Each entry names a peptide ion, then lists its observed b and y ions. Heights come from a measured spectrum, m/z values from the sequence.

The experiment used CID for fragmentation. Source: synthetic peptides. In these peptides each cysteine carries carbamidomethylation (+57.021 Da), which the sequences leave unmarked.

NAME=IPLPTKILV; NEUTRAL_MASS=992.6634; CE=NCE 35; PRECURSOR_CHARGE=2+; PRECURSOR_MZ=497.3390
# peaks
(211.144; 3542)(b2) (231.170; 697)(y2) (324.228; 2961)(b3) (335.729; 1009)(y6(2+)) (344.254; 96)(y3)
(382.257; 659)(b7(2+)) (392.271; 3181)(y7(2+)) (421.281; 144)(b4) (438.799; 4719)(b8(2+)) (440.797; 9447)(y8(2+))
(472.349; 113)(y4) (522.329; 205)(b5) (573.397; 387)(y5) (650.424; 525)(b6) (670.450; 9999)(y6)
(763.508; 826)(b7) (783.534; 3203)(y7) (876.592; 1428)(b8) (880.587; 740)(y8)

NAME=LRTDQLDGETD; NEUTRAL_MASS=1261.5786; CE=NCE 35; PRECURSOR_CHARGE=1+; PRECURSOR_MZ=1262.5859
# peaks
(371.240; 65)(b3) (486.267; 1830)(b4) (614.326; 211)(b5) (649.268; 16)(y6) (727.410; 94)(b6)
(777.326; 44)(y7) (842.437; 9999)(b7) (899.458; 230)(b8) (993.401; 53)(y9) (1028.501; 1242)(b9)
(1129.548; 648)(b10) (1149.502; 163)(y10)

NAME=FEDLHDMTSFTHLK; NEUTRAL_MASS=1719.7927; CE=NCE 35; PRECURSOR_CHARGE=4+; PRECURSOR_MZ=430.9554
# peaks
(147.113; 557)(y1) (199.132; 577)(y3(2+)) (215.795; 158)(y5(3+)) (244.806; 1439)(y6(3+)) (260.197; 668)(y2)
(277.118; 1863)(b2) (321.648; 648)(b5(2+)) (322.169; 330)(y8(3+)) (323.190; 444)(y5(2+)) (366.706; 1141)(y6(2+))
(379.161; 951)(b6(2+)) (392.145; 2314)(b3) (397.256; 1030)(y3) (406.197; 485)(y10(3+)) (417.229; 1620)(y7(2+))
(443.892; 3816)(y11(3+)) (482.234; 9999)(y12(3+)) (498.303; 1909)(y4) (505.229; 112)(b4) (525.249; 2929)(y13(3+))
(525.570; 711)(b13(3+)) (538.721; 591)(b9(2+)) (540.263; 1565)(y9(2+)) (608.793; 542)(y10(2+)) (612.255; 305)(b10(2+))
(642.288; 99)(b5) (645.372; 1109)(y5) (662.779; 142)(b11(2+)) (665.335; 247)(y11(2+)) (731.309; 117)(b12(2+))
(732.404; 870)(y6) (757.315; 58)(b6) (787.369; 28)(y13(2+)) (787.851; 22)(b13(2+)) (833.452; 316)(y7)
(888.356; 72)(b7) (964.492; 27)(y8) (989.403; 12)(b8) (1076.435; 50)(b9) (1223.504; 5)(b10)

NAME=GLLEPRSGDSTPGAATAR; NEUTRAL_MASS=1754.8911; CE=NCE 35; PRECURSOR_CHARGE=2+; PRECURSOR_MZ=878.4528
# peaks
(246.156; 12)(y2) (284.197; 197)(b3) (347.204; 110)(y3) (413.239; 127)(b4) (416.220; 82)(y9(2+))
(418.241; 119)(y4) (463.241; 62)(b9(2+)) (473.733; 74)(y10(2+)) (489.278; 122)(y5) (502.244; 66)(y11(2+))
(510.292; 64)(b5) (546.299; 106)(y6) (557.280; 88)(b11(2+)) (634.318; 86)(b13(2+)) (643.352; 1168)(y7)
(666.393; 488)(b6) (669.836; 158)(b14(2+)) (672.337; 9999)(y14(2+)) (705.355; 204)(b15(2+)) (736.858; 164)(y15(2+))
(744.400; 292)(y8) (753.425; 167)(b7) (791.397; 40)(b17(2+)) (793.400; 352)(y16(2+)) (810.447; 163)(b8)
(831.432; 7040)(y9) (925.474; 5893)(b9) (946.459; 155)(y10) (1003.480; 342)(y11) (1012.506; 156)(b10)
(1090.512; 615)(y12) (1113.553; 765)(b11) (1210.606; 103)(b12) (1246.613; 57)(y13) (1267.628; 89)(b13)
(1338.665; 136)(b14) (1409.702; 160)(b15) (1510.750; 92)(b16) (1581.787; 204)(b17) (1585.793; 19)(y16)

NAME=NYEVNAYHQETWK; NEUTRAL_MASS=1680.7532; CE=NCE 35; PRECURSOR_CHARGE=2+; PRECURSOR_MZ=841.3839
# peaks
(278.114; 1492)(b2) (333.192; 841)(y2) (407.156; 3945)(b3) (434.240; 1649)(y3) (496.217; 97)(b8(2+))
(496.235; 97)(y7(2+)) (506.225; 972)(b4) (531.754; 219)(y8(2+)) (560.246; 92)(b9(2+)) (563.282; 1155)(y4)
(588.775; 516)(y9(2+)) (620.267; 264)(b5) (638.309; 2141)(y10(2+)) (675.291; 654)(b11(2+)) (691.305; 4174)(b6)
(691.341; 4174)(y5) (702.831; 4282)(y11(2+)) (768.331; 102)(b12(2+)) (784.362; 1676)(y12(2+)) (828.400; 5390)(y6)
(854.368; 386)(b7) (991.427; 9403)(b8) (991.463; 9403)(y7) (1062.500; 4177)(y8) (1119.485; 1389)(b9)
(1176.543; 9999)(y9) (1248.528; 2654)(b10) (1275.612; 4462)(y10) (1349.576; 1681)(b11) (1404.654; 2038)(y11)
(1535.655; 1282)(b12) (1567.718; 6)(y12)

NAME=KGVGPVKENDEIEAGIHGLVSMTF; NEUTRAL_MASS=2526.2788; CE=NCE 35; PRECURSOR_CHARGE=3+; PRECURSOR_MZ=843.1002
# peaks
(267.134; 667)(y2) (285.192; 50)(b3) (333.719; 3)(b7(2+)) (342.214; 41)(b4) (398.174; 125)(y3)
(398.240; 125)(b8(2+)) (439.266; 35)(b5) (446.223; 30)(y8(2+)) (455.261; 47)(b9(2+)) (485.206; 334)(y4)
(512.775; 316)(b10(2+)) (531.276; 66)(y10(2+)) (538.335; 178)(b6) (577.296; 227)(b11(2+)) (584.275; 210)(y5)
(631.316; 33)(y12(2+)) (633.838; 549)(b12(2+)) (666.430; 170)(b7) (687.858; 97)(y13(2+)) (697.359; 104)(y6)
(698.359; 400)(b13(2+)) (733.878; 564)(b14(2+)) (752.379; 313)(y14(2+)) (754.380; 931)(y7) (762.389; 315)(b15(2+))
(795.472; 222)(b8) (809.893; 172)(y15(2+)) (818.931; 417)(b16(2+)) (866.914; 66)(y16(2+)) (887.460; 1120)(b17(2+))
(891.439; 376)(y8) (909.515; 76)(b9) (915.971; 373)(b18(2+)) (972.513; 2917)(b19(2+)) (995.483; 137)(y18(2+))
(1004.523; 125)(y9) (1022.047; 9999)(b20(2+)) (1024.542; 440)(b10) (1061.545; 385)(y10) (1065.563; 2790)(b21(2+))
(1093.544; 139)(y20(2+)) (1122.054; 1965)(y21(2+)) (1131.083; 7021)(b22(2+)) (1153.585; 94)(b11) (1171.589; 92)(y22(2+))
(1181.607; 2187)(b23(2+)) (1200.099; 669)(y23(2+)) (1261.625; 292)(y12) (1266.669; 75)(b12) (1374.709; 70)(y13)
(1395.711; 63)(b13) (1466.749; 40)(b14) (1503.751; 47)(y14) (1523.770; 16)(b15) (1618.778; 8)(y15)
(1636.854; 44)(b16) (1773.913; 2)(b17) (1861.864; 2)(y17)

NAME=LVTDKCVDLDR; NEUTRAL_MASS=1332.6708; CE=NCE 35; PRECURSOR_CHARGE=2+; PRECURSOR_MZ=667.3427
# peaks
(213.160; 552)(b2) (279.168; 62)(b5(2+)) (290.146; 205)(y2) (309.166; 146)(y5(2+)) (314.207; 216)(b3)
(359.184; 6)(b6(2+)) (389.182; 113)(y6(2+)) (403.230; 3193)(y3) (429.234; 511)(b4) (453.229; 1200)(y7(2+))
(466.231; 60)(b8(2+)) (510.743; 967)(y8(2+)) (518.257; 1280)(y4) (557.329; 406)(b5) (561.266; 9999)(y9(2+))
(580.287; 82)(b10(2+)) (610.801; 1767)(y10(2+)) (617.325; 1390)(y5) (717.360; 473)(b6) (777.356; 5170)(y6)
(816.428; 532)(b7) (905.451; 1982)(y7) (931.455; 2522)(b8) (1020.478; 1208)(y8) (1044.539; 220)(b9)
(1121.526; 2624)(y9) (1159.566; 1192)(b10) (1220.594; 22)(y10)

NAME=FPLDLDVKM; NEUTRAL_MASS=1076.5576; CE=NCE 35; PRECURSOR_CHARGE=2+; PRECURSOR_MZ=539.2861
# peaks
(245.128; 1233)(b2) (278.153; 1540)(y2) (303.170; 26)(y5(2+)) (358.213; 556)(b3) (377.222; 8193)(y3)
(417.225; 269)(y7(2+)) (464.761; 586)(b8(2+)) (465.752; 8876)(y8(2+)) (473.239; 2350)(b4) (492.249; 1892)(y4)
(586.324; 455)(b5) (605.333; 1196)(y5) (701.350; 9999)(b6) (720.360; 2119)(y6) (800.419; 4138)(b7)
(833.444; 3596)(y7) (928.514; 2252)(b8) (930.496; 1116)(y8)

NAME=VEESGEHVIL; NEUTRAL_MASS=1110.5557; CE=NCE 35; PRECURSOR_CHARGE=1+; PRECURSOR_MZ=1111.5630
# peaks
(344.254; 2)(y3) (358.161; 18)(b3) (481.313; 364)(y4) (502.214; 12)(b5) (610.356; 46)(y5)
(631.257; 127)(b6) (667.377; 94)(y6) (754.409; 360)(y7) (768.316; 3230)(b7) (867.384; 9999)(b8)
(883.452; 421)(y8) (980.468; 8139)(b9) (1012.495; 49)(y9)

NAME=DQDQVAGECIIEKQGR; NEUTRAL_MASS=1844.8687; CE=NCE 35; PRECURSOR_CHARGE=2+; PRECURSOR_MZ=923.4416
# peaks
(359.120; 522)(b3) (360.199; 1095)(y3) (487.178; 891)(b4) (488.294; 3215)(y4) (502.271; 201)(y8(2+))
(586.247; 1413)(b5) (595.303; 332)(y10(2+)) (617.337; 4087)(y5) (630.822; 876)(y11(2+)) (657.284; 557)(b6)
(680.356; 924)(y12(2+)) (714.305; 259)(b7) (730.421; 2705)(y6) (744.385; 6108)(y13(2+)) (801.899; 3349)(y14(2+))
(807.875; 198)(b14(2+)) (843.348; 1955)(b8) (843.505; 1955)(y7) (865.928; 9999)(y15(2+)) (1003.379; 4865)(b9)
(1003.535; 4865)(y8) (1116.463; 662)(b10) (1132.578; 1389)(y9) (1189.599; 7758)(y10) (1229.547; 619)(b11)
(1260.636; 9228)(y11) (1358.589; 617)(b12) (1359.705; 2135)(y12) (1486.684; 64)(b13) (1487.763; 197)(y13)
(1602.790; 204)(y14) (1614.743; 731)(b14) (1671.764; 291)(b15)

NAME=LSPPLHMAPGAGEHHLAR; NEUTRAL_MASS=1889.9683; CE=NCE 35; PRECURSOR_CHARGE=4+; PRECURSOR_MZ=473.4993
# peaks
(175.119; 368)(y1) (201.123; 9110)(b2) (246.156; 402)(y2) (248.653; 381)(y4(2+)) (273.812; 61)(y7(3+))
(297.491; 16)(y8(3+)) (298.176; 66)(b3) (316.498; 43)(y9(3+)) (317.183; 967)(y5(2+)) (323.190; 173)(b6(2+))
(348.849; 4650)(y10(3+)) (359.240; 780)(y3) (372.528; 309)(y11(3+)) (381.704; 243)(y6(2+)) (388.710; 236)(b7(2+))
(395.229; 239)(b4) (410.215; 962)(y7(2+)) (445.733; 1487)(y8(2+)) (461.895; 689)(y13(3+)) (465.899; 335)(b14(3+))
(496.299; 1216)(y4) (499.590; 225)(y14(3+)) (501.265; 89)(b10(2+)) (522.770; 9242)(y10(2+)) (531.940; 3886)(y15(3+))
(549.280; 61)(b16(3+)) (558.289; 1727)(y11(2+)) (572.959; 179)(b17(3+)) (593.302; 9999)(y17(3+)) (623.809; 1014)(y12(2+))
(629.816; 136)(b13(2+)) (633.358; 583)(y5) (645.372; 43)(b6) (692.339; 285)(y13(2+)) (698.346; 115)(b14(2+))
(762.401; 58)(y6) (776.412; 20)(b7) (819.422; 167)(y7) (847.449; 133)(b8) (858.936; 13)(b17(2+))
(889.449; 11)(y17(2+)) (947.481; 22)(y9) (1044.533; 15)(y10)